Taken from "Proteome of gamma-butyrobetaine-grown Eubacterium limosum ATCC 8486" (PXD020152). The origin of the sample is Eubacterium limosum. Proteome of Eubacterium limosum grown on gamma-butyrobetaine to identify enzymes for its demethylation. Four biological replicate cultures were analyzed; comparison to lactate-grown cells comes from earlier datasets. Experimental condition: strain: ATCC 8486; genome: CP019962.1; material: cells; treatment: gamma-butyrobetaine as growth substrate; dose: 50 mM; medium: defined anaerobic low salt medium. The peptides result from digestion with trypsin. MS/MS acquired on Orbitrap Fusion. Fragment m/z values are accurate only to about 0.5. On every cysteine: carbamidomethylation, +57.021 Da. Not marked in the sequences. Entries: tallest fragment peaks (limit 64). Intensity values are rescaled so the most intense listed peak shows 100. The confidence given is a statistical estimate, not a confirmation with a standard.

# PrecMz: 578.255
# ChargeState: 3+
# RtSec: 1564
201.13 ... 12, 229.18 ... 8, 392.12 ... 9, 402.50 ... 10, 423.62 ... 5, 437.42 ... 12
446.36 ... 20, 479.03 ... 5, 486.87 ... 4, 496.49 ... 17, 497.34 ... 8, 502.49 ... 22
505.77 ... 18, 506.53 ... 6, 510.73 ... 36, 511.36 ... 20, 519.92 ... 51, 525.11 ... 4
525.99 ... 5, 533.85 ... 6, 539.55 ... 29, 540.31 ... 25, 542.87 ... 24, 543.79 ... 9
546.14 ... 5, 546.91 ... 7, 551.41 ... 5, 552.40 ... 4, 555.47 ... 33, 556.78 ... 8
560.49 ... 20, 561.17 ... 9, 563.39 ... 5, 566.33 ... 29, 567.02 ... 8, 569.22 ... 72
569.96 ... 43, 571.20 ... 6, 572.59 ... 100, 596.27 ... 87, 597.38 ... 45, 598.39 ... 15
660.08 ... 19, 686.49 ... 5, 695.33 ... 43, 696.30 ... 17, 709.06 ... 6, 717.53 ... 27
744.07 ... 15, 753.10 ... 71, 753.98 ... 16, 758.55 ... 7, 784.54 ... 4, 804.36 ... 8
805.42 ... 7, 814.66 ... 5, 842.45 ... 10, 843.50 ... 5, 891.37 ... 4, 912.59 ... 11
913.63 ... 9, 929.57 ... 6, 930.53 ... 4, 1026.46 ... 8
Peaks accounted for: 572.59 -> precursor-H2O+++, 596.27 -> y5, 569.22 -> b10++, 753.10 -> y13++, 519.92 -> b9++, 597.38 -> y5 isotope, 695.33 -> y6, 510.73 -> b9-H2O++, 717.53 -> y12++, 502.49 -> y13+++, 446.36 -> b8++, 560.49 -> b10-H2O++, 660.08 -> y11++, 696.30 -> y6 isotope, 744.07 -> y13-H2O++, 437.42 -> b8-H2O++, 201.13 -> a2, 842.45 -> y7, 402.50 -> b7++, 392.12 -> y3, 804.36 -> b7, 229.18 -> b2, 533.85 -> y9++, 929.57 -> y8, 843.50 -> y7 isotope, 891.37 -> b8, 930.53 -> y8 isotope
Proposed sequence: DLADHDHSFVGFCGR
Confidence in the match: 0.99
Could also be: none
Mods: only the fixed ones; Formula: C74H105N23O24S; Calculated mass: 1731.7424 Da; Intensity explained: 63%; Backbone bonds with an ion: 9 of 14; Precursor neutral mass: 1731.743 Da